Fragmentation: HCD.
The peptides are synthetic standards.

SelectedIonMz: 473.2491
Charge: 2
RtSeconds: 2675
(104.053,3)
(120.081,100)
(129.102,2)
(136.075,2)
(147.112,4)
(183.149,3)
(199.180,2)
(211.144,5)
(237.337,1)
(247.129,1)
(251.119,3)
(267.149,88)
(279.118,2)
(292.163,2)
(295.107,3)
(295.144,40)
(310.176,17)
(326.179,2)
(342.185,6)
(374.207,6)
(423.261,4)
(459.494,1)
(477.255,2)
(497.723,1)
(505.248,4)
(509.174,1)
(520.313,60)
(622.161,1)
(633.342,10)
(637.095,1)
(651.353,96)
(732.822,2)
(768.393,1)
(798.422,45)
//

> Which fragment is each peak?
| m/z | ion |
|---|---|
| 147.112 | y1+ +K |
| 310.176 | y2+ +Y |
| 423.261 | y3+ +L |
| 520.313 | y4+ +P |
| 651.353 | y5+ +M |
| 326.179 | y5++ |
| 798.422 | y6+ +F |
| 295.144 | b2+ +FF |
| 129.102 | y1-H2O+ |
| 292.163 | y2-H2O+ |
| 267.149 | a2+ |
| 183.149 | internal PL-CO |
| 211.144 | internal PL |
| 251.119 | internal FM-CO |
| 279.118 | internal FM |
| 342.185 | internal MPL |
| 374.207 | internal PLY |
| 505.248 | internal MPLY |
| 104.053 | imm. M |
| 120.081 | imm. F |
| 136.075 | imm. Y |

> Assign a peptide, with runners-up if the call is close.
- FFMPLYK (99%)

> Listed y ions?
y1, y2, y3, y4, y5 and y6.

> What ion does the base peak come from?
That peak, m/z 120.081, is imm. F: the immonium ion of phenylalanine.

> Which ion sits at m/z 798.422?
The signal at m/z 798.422 is annotated y6+: the last 6 residues (FMPLYK), charge 1+.

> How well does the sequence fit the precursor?
The deviation from the calculated m/z of 473.2488 is +0.7 ppm.